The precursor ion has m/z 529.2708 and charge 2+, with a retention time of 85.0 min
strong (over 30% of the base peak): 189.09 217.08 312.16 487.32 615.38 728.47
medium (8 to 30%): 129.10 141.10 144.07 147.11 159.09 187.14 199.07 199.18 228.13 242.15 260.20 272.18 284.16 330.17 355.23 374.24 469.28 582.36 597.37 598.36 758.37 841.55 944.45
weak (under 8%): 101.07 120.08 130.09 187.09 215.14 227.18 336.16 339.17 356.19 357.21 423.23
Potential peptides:
1. LWSTFFEK 90%
PTMs: none | Theoretical neutral mass: 1056.5280 Da | Precursor mass error: -0.9 ppm | Share of listed intensity explained: 14% | Backbone bonds with an ion: 4 of 7 | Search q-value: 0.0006 | Observed mass: 1056.527 Da | Order not fixed by the main ion series: S3-F5, F6-E7
Peak annotations: 120.08 (F immonium), 129.10 (y1-H2O), 130.09 (y1-NH3), 147.11 (y1), 159.09 (W immonium), 272.18 (a2), 423.23 (y3), 758.37 (y6), 944.45 (y7)
Looks chimeric with: DTILQLNLK, 2+, precursor 529.32. Ions: 217.08 (b2), 260.20 (y2), 330.17 (b3), 374.24 (y3), 487.32 (y4), 615.38 (y5), 728.47 (y6), 841.55 (y7)

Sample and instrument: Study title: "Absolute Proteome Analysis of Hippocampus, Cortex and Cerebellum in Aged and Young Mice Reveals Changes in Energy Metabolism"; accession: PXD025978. The sample was obtained from Mus musculus. The sample: strain: C57BL/10J; extract: SDS lysate, MED FASP LysC and trypsin digest. Proteolytic enzyme: trypsin. These are HCD spectra acquired on Q Exactive HF.